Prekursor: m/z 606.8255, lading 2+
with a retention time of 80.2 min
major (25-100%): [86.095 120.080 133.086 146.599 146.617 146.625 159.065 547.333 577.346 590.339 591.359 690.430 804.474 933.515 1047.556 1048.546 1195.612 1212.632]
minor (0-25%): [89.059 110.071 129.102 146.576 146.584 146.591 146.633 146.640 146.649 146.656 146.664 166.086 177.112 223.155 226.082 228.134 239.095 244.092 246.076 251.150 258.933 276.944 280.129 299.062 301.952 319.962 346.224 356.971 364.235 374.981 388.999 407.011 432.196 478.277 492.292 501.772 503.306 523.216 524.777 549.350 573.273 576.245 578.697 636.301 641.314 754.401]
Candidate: HLLNVINENF
Reliability: very high
Lower-ranked matches: -
Monoisotopic mass: 1211.6299 Da
Precursor error: +5.4 ppm
Cleavages seen: 8 of 9
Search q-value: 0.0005
Protein match: Methionine aminopeptidase 2 (METAP2, P50579)
Protein positions: 401-410
Species: Homo sapiens
Measured neutral mass: 1211.636 Da
Residues the ladder does not order: H1-L2
Ion assignments: 86.10 [imm L/I], 110.07 [imm H], 120.08 [imm F], 166.09 [y1], 223.16 [a2], 251.15 [b2], 280.13 [y2], 346.22 [b3-H2O], 364.24 [b3], 478.28 [b4], 523.22 [y4], 549.35 [a5], 577.35 [b5], 636.30 [y5], 690.43 [b6], 804.47 [b7], 933.52 [b8], 1047.56 [b9], 1212.63 [prec]

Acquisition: The biological source of the sample is Homo sapiens. The sample: run type: fraction series; strain: SK-N-MC expressing HLA-A*02:01; material: cells; health: Ewing sarcoma; treatment: untreated; extract: HLA class I peptides (bb7.2 immunoprecipitation); fraction: 8. Note that the peptides were measured with no protease digestion. The instrument in this experiment was Orbitrap Fusion.